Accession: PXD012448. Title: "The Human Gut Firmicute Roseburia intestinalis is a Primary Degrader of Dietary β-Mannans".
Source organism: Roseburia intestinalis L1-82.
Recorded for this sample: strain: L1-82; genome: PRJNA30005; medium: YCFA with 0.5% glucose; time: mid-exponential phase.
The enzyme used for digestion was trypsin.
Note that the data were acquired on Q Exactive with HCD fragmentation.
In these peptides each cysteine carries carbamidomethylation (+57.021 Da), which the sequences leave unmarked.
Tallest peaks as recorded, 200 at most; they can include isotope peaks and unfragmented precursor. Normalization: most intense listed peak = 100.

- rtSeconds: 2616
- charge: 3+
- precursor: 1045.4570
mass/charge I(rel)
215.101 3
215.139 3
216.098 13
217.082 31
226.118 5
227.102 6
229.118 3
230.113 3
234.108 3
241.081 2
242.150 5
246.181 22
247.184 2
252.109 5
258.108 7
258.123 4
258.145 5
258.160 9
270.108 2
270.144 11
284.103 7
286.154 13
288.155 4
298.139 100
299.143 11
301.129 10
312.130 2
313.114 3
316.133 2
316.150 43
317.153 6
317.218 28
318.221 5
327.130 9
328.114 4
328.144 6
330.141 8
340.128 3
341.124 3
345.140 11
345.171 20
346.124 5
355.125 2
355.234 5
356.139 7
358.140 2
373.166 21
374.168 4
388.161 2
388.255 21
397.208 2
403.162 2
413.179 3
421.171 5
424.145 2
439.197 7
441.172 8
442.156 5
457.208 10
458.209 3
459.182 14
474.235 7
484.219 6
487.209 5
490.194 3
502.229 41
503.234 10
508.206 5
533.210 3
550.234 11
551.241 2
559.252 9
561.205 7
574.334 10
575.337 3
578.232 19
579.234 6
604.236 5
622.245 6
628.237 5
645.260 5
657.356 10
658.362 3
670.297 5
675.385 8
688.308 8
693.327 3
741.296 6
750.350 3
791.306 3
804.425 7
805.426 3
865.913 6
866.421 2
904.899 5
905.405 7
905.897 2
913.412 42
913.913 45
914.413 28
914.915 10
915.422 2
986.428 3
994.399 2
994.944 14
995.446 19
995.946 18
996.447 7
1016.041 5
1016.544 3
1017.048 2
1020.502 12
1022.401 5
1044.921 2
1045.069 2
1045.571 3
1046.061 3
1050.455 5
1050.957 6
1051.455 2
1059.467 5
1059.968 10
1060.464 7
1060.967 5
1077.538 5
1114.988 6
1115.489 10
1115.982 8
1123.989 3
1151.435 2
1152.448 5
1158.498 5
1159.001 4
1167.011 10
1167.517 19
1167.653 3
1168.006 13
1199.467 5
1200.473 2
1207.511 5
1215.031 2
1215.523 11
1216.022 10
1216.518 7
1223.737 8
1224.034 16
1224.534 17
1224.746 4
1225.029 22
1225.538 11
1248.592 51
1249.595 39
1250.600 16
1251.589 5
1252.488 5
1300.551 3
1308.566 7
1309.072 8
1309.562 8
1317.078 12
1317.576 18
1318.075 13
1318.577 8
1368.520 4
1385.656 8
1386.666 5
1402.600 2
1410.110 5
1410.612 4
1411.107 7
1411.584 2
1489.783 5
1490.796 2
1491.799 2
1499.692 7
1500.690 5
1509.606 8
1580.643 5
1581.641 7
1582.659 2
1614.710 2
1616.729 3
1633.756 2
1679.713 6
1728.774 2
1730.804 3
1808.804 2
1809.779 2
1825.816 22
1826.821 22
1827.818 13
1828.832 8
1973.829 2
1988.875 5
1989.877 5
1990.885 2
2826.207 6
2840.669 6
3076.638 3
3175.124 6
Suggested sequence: DTVWWNSQEYPNDNHPMSEETWAAVK, probability 0.99
Theoretical neutral mass: 3133.3512 Da; Error: -0.7 ppm; Explained intensity: 78%; Bonds covered: 20 of 25; Taxon: Roseburia intestinalis
Assignments: 246.181 = y2, 317.218 = y3, 388.255 = y4, 574.334 = y5, 675.385 = y6, 804.425 = y7, 1020.502 = y9, 1248.592 = y11, 1385.656 = y12, 693.327 = y12++, 1499.692 = y13, 750.350 = y13++, 1614.710 = y14, 1728.774 = y15, 1825.816 = y16, 913.412 = y16++, 1988.875 = y17, 994.944 = y17++, 1059.467 = y18++, 1167.011 = y20++, 1224.034 = y21++, 1317.078 = y22++, 1410.110 = y23++, 217.082 = b2, 316.150 = b3, 502.229 = b4, 688.308 = b5, 1808.804 = y16-NH3, 904.899 = y16-NH3++, 986.428 = y17-NH3++, 1050.455 = y18-H2O++, 1114.988 = y19-NH3++, 1158.498 = y20-NH3++, 1215.031 = y21-H2O++, 1215.523 = y21-NH3++, 1308.566 = y22-NH3++, 298.139 = b3-H2O, 484.219 = b4-H2O, 670.297 = b5-H2O, 288.155 = a3, 474.235 = a4, 216.098 = SQ internal, 230.113 = QE-CO internal, 242.150 = AAV internal, 252.109 = NH internal, 258.108 = QE internal, 258.123 = WA internal, 258.160 = VW-CO internal, 286.154 = VW internal, 301.129 = WN internal, 312.130 = NSQ-H2O internal, 316.133 = PMS internal, 327.130 = PND internal, 328.114 = SEE-H2O internal, 330.141 = NSQ internal, 345.140 = SQE internal, 345.171 = WW-CO internal, 346.124 = SEE internal, 373.166 = WW internal, 388.161 = WNS internal, 403.162 = QEY-H2O internal, 421.171 = QEY internal, 441.172 = PNDN internal, 459.182 = NSQE internal, 487.209 = WWN internal, 490.194 = YPND internal, 508.206 = SQEY internal, 578.232 = PNDNH internal, 247.184 = y2 M+1, 299.143 = b3-H2O M+1, 317.153 = b3 M+1, 318.221 = y3 M+1, 374.168 = WW internal M+1, 503.234 = b4 M+1, 575.337 = y5 M+1, 579.234 = PNDNH internal M+1, 805.426 = y7 M+1, 905.405 = y16-NH3++ M+1, 913.913 = y16++ M+1, 914.413 = y16++ M+2, 914.915 = y16++ M+3, 995.446 = y17++ M+1, 995.946 = y17++ M+2, 996.447 = y17++ M+3, 1050.957 = y18-H2O++ M+1, 1051.455 = y18-H2O++ M+2, 1059.968 = y18++ M+1, 1060.464 = y18++ M+2, 1060.967 = y18++ M+3, 1115.489 = y19-NH3++ M+1, 1115.982 = y19-NH3++ M+2, 1159.001 = y20-NH3++ M+1, 1167.517 = y20++ M+1, 1216.022 = y21-NH3++ M+1, 1216.518 = y21-NH3++ M+2, 1224.534 = y21++ M+1, 1225.029 = y21++ M+2, 1225.538 = y21++ M+3, 1249.595 = y11 M+1, 1250.600 = y11 M+2, 1309.072 = y22-NH3++ M+1, 1317.576 = y22++ M+1, 1318.075 = y22++ M+2, 1318.577 = y22++ M+3, 1386.666 = y12 M+1, 1410.612 = y23++ M+1, 1411.107 = y23++ M+2, 1500.690 = y13 M+1, 1826.821 = y16 M+1, 1827.818 = y16 M+2, 1828.832 = y16 M+3, 1989.877 = y17 M+1, 1990.885 = y17 M+2